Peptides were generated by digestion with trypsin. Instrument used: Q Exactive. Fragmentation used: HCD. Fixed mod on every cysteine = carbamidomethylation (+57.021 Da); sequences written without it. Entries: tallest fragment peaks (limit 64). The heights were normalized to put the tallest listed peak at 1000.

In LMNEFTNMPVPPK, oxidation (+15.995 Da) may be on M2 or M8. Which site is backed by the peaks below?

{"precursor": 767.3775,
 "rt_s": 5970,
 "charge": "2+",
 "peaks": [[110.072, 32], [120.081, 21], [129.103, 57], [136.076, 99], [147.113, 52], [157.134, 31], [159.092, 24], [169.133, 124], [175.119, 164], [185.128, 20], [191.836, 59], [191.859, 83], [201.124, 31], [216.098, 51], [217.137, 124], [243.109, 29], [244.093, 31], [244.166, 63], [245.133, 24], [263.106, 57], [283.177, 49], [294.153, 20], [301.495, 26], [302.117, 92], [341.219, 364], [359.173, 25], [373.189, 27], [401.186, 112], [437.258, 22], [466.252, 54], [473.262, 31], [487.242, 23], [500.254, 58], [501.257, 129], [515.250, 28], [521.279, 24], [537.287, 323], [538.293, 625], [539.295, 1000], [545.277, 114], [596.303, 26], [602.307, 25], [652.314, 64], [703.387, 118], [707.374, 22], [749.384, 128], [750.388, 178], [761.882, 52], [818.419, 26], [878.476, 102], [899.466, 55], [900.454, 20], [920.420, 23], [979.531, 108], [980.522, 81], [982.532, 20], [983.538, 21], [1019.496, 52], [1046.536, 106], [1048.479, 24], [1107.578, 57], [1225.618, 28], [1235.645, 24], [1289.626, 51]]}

So it is M8: LMNEFTNM[Oxidation]PVPPK. M8, not M2, is consistent with y8 at 899.466, y9 at 1046.536 and y11 at 1289.626.

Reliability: confident
Fragment matches: y1 = 147.113; y2 = 244.166; y3 = 341.219; y8 = 899.466; y9 = 1046.536; y11 = 1289.626; b2 = 245.133; b3 = 359.173; y1-H2O = 129.103; y9-CH4SO = 982.532; y11-CH4SO = 1225.618; a2 = 217.137; imm. F = 120.081; y9-CH4SO 13C = 983.538